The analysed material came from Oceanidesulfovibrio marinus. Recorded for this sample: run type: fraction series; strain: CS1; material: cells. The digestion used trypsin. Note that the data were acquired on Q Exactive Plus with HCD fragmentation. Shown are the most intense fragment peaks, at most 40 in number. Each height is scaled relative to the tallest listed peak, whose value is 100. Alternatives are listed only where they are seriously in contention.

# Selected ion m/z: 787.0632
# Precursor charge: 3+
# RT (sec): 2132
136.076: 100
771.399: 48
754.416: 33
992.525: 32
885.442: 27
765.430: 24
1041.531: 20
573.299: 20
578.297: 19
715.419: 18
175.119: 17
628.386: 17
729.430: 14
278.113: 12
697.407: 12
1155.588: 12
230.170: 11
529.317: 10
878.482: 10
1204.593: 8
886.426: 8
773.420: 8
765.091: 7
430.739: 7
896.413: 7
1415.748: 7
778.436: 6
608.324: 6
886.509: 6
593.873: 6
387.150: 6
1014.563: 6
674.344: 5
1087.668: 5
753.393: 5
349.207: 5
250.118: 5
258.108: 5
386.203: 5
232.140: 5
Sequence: [TMT6plex]-AVEVSYNYYGVNPTPATER (almost certain)
Monoisotopic mass: 2358.1695 Da | Share of listed intensity explained: 68% | Backbone bonds with an ion: 12 of 18 | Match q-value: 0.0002 | Protein match: Uncharacterized protein (DQK91_19335, A0A6P1ZC58) | Species: Oceanidesulfovibrio marinus | Precursor neutral mass: 2358.168 Da
Fragment ions:
136.08 → Imm-Y
175.12 → y1
230.17 → intact tag
250.12 → int. YN-28
278.11 → int. YN
386.20 → y7(2+)
529.32 → b3
573.30 → y5
628.39 → b4
674.34 → y6
697.41 → b5-18
715.42 → b5
753.39 → y7-18
771.40 → y7
878.48 → b6
885.44 → y8
992.53 → b7
1041.53 → y10
1155.59 → b8
1204.59 → y11